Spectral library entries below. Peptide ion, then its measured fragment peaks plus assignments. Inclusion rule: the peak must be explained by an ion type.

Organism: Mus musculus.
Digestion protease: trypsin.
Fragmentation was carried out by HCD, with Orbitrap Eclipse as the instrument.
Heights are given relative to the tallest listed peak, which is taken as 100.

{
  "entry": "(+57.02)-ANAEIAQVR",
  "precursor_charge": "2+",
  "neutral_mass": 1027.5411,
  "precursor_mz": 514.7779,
  "ions": [[786.447, 100, "y7"], [101.071, 84, "a1"], [586.367, 79, "y5"], [473.284, 77, "y4"], [715.409, 72, "y6"], [86.096, 71, "L/I immonium"], [243.109, 44, "b2"], [175.119, 41, "y1"], [900.488, 39, "y8"], [84.044, 30, "E-H2O immonium"], [314.146, 20, "b3"], [883.459, 17, "y8-NH3"], [102.055, 14, "E immonium"], [158.092, 14, "y1-NH3"], [426.162, 13, "b4-NH3"], [257.160, 11, "y2-NH3"], [402.247, 10, "y3"], [226.081, 9, "b2-NH3"], [129.112, 9, "R immonium"], [274.185, 8, "y2"], [200.104, 8, "int(AQ)"], [697.398, 7, "y6-H2O"], [186.087, 7, "int(NA)"], [215.113, 7, "a2"], [87.055, 7, "N immonium"], [443.191, 6, "b4"]]
}
Conf.: 0.85